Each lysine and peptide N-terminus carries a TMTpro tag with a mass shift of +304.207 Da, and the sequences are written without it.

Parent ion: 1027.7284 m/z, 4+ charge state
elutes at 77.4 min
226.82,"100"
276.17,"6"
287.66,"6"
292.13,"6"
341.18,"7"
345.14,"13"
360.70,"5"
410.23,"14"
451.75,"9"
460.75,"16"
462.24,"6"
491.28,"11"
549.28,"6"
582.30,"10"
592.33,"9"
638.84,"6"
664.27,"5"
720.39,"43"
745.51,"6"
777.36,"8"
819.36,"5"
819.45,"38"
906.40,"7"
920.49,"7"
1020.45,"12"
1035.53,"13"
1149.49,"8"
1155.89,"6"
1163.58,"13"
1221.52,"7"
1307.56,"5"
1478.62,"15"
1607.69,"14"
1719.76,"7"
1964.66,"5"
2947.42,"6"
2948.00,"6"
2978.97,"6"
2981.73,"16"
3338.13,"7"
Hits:
- GETQVTDQLTGYGQWEYQIQGNSAENENNSWTR (near certain, 99%)
PTMs: only the fixed ones
Elemental formula: C169[13C]7H260N48[15N]2O64
Mass error: +1.0 ppm
Intensity explained: 47%
Ions assigned: 276.17 y2+; 462.24 y3+; 549.28 y4+; 777.36 y6+; 906.40 y7+; 1020.45 y8+; 1149.49 y9+; 1307.56 y11+; 1478.62 y13+; 1719.76 y15+; 491.28 b2+; 592.33 b3+; 720.39 b4+; 819.45 b5+; 920.49 b6+; 1035.53 b7+; 1163.58 b8+; 292.13 internal-YQ; 345.14 internal-TDQ

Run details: Cleavage enzyme: trypsin. Which instrument? Orbitrap Fusion Lumos.